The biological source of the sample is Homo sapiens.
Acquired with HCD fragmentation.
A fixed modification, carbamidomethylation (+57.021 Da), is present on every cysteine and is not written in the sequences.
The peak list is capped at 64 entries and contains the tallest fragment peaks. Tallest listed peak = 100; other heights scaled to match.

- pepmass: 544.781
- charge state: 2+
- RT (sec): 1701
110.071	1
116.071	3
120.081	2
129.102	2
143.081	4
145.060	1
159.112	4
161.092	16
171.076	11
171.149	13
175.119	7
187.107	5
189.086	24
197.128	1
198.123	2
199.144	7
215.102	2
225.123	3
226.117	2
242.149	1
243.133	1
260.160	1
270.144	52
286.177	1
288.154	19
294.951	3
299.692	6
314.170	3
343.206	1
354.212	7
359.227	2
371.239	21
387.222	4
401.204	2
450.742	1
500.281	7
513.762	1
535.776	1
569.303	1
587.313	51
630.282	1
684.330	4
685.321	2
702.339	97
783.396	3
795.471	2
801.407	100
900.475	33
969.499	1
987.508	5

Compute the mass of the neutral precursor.
1087.547 Da, which is the difference m/z − 1.00728 multiplied by 2.

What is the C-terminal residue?
Arginine (R)

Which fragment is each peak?
175.119: y1
371.239: y3
500.281: y4
587.313: y5
702.339: y6
801.407: y7
401.204: y7++
900.475: y8
450.742: y8++
987.508: y9
189.086: b2
288.154: b3
387.222: b4
354.212: y3-NH3
569.303: y5-H2O
684.330: y6-H2O
783.396: y7-H2O
969.499: y9-H2O
171.076: b2-H2O
270.144: b3-H2O
161.092: a2
260.160: a3
359.227: a4
535.776: parent-H2O++
159.112: internal SV-CO
171.149: internal VV-CO
187.107: internal SV
197.128: internal PV
199.144: internal VV
215.102: internal VD
286.177: internal SVV
314.170: internal VVD

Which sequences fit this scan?
TSVVDSEPVR
Conf.: 0.99

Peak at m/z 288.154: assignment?
What appears at m/z 288.154 is b3, namely the first 3 residues (TSV), charge 1+.

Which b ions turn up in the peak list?
b2, b3 and b4.